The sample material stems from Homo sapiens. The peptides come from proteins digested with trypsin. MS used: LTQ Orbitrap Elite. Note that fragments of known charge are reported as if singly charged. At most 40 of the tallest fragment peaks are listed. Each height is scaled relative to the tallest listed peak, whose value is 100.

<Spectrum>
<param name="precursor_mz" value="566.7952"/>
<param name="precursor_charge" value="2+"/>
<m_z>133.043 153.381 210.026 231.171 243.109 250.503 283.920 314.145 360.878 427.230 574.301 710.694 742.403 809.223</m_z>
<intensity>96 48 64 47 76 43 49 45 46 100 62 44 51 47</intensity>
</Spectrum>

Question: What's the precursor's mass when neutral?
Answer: Result 1131.576 Da; calc: (m/z − 1.00728) × 2.

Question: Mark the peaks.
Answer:
  231.171 y2 +VL
  243.109 b2 +NQ
  314.145 b3 +A
  427.230 b4 +L
  574.301 b5 +F
  133.043 immonium C(cam)

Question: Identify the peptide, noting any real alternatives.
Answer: NQALFPAC[+57.0215]VL
Estimated confidence: 99%

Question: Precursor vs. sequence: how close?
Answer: The deviation from the calculated m/z of 566.7946 is +1.0 ppm.

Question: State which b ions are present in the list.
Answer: b2, b3, b4 and b5.